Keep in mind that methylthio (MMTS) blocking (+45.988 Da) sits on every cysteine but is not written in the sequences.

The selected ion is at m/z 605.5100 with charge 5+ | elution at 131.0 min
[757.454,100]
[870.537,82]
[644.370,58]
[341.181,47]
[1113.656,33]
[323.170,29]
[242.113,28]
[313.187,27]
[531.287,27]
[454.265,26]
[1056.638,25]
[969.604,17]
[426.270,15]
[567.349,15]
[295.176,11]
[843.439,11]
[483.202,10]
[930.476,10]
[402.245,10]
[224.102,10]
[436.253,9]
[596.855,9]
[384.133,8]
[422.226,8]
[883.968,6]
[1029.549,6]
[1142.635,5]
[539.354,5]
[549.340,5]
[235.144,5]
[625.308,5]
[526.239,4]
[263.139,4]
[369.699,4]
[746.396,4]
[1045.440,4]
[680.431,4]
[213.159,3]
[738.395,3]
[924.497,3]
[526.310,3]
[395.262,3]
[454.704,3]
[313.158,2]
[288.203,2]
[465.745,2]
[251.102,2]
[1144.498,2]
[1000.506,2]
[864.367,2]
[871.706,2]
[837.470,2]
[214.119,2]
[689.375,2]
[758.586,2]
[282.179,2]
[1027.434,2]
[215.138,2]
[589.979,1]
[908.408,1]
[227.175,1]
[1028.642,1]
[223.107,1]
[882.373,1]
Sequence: DMHVPNTSYVIPAGYHVLVSPGYTHLR [90%]
Mods: none
Chemical formula: C138H207N37O38S
Calculated mass: 3022.5123 Da
Intensity explained: 12%
Bond coverage: 14 of 26
Source protein: Lanosterol 14-alpha demethylase CYP51 (ERG11, P10614)
Protein positions: 390-416
Order not shown by the fragments: D1-H3, P5-S8, P12-V17, T24-H25, L26-R27
Matched peaks: y2 (288.203); b3 (384.133); y7++ (422.226); y8++ (465.745); b4 (483.202); y4 (526.310); y5 (689.375); y6 (746.396); y7 (843.439); b8-H2O (864.367); b8 (882.373); y16++ (883.968); y8 (930.476); b9-H2O (1027.434); y9 (1029.549); b9 (1045.440); y10 (1142.635); b10 (1144.498)

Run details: Source species: Saccharomyces cerevisiae. Digestion was done with trypsin. The mass spectrometer used for acquisition was Q Exactive.